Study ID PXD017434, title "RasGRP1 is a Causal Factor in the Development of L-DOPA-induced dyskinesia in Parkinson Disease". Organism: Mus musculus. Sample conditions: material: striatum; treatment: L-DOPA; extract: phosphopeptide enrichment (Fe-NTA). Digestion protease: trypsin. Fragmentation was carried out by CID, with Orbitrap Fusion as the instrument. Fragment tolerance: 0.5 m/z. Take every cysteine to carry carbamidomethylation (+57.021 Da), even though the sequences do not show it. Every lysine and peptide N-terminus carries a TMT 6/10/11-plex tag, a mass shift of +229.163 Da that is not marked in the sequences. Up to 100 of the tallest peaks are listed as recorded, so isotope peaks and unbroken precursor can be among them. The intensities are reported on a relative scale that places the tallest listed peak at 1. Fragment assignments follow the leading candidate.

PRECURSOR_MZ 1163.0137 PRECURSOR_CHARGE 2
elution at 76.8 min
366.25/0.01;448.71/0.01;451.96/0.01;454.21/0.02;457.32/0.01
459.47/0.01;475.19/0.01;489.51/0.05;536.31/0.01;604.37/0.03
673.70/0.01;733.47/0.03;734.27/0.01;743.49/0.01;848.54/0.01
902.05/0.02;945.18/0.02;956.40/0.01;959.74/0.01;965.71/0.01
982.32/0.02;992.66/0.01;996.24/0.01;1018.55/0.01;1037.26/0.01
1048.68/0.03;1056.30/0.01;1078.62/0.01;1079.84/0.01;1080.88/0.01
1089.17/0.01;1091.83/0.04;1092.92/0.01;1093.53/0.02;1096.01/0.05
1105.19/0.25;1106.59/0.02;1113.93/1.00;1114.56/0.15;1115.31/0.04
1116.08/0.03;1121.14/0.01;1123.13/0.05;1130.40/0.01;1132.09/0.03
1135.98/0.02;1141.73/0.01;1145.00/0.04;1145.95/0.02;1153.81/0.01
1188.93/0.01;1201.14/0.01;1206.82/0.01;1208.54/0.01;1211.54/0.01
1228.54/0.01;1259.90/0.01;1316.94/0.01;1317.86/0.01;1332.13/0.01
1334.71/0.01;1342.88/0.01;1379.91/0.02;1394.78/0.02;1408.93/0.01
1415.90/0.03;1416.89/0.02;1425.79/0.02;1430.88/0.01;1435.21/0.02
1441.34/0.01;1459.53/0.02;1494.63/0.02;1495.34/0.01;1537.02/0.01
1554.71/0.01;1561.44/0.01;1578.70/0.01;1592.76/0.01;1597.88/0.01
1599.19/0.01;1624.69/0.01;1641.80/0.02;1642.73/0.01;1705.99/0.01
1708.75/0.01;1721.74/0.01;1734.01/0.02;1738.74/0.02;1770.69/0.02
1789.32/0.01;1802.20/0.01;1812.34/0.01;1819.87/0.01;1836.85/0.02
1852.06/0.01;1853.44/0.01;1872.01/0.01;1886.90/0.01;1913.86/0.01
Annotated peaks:
y2 +LK: 489.51
y3 +D: 604.37
y4 +E: 733.47
b3-H3PO4: 457.32
b8-H3PO4: 1048.68
b11-H3PO4: 1379.91
b11-H2O: 1459.53
b12-H3PO4: 1494.63
b14-H3PO4: 1738.74
p-H3PO4^2: 1113.93
y4 iso1: 734.27
ID: GS(+79.97)TESCNTTTEDEDLK, 70%; else GST(+79.97)ESCNTTTEDEDLK, 15%; else GSTES(+79.97)CNTTTEDEDLK, 10%
Species: Mus musculus | Observed mass: 2324.013 Da